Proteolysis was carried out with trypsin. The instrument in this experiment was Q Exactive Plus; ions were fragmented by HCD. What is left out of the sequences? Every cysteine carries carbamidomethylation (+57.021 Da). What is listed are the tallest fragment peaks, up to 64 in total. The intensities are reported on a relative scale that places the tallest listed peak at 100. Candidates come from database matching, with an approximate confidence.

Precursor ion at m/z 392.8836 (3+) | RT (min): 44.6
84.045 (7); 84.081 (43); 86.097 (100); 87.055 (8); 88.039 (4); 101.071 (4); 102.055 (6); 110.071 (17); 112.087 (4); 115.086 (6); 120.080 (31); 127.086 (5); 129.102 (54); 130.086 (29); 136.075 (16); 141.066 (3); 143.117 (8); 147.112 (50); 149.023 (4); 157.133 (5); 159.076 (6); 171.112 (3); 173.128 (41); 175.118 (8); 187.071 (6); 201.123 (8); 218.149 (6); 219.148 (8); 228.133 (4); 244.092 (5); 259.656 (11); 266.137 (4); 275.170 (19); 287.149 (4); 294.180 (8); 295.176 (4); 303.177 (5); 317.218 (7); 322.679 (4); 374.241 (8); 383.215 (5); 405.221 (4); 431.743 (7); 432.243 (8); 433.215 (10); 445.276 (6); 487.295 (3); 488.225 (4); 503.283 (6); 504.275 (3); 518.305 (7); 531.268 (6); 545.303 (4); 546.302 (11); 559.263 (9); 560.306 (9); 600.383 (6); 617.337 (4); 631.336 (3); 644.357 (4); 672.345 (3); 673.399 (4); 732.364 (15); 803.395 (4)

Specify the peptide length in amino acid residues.
Number of residues: 11.

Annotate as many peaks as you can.
m/z 84.045: Imm-E-H2O
m/z 84.081: Imm-K-NH3
m/z 86.097: Imm-L/I
m/z 88.039: Imm-D
m/z 102.055: Imm-E
m/z 112.087: Imm-R-NH3
m/z 120.080: Imm-F
m/z 129.102: y1-H2O
m/z 130.086: y1-NH3
m/z 143.117: internal AV-CO
m/z 147.112: y1
m/z 159.076: internal AD-CO
m/z 171.112: internal AV
m/z 187.071: internal AD
m/z 201.123: y2-NH3
m/z 218.149: y2
m/z 228.133: internal AVG
m/z 275.170: y3
m/z 287.149: b2-NH3
m/z 374.241: y4
m/z 405.221: a3
m/z 433.215: b3
m/z 445.276: y5
m/z 518.305: a4
m/z 546.302: b4
m/z 560.306: y6
m/z 617.337: b5
m/z 631.336: y7
m/z 732.364: b6
m/z 803.395: b7

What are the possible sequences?
FREIADAVGAK
How sure: confident

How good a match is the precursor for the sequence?
The error is -0.8 ppm relative to the theoretical m/z of 392.8839.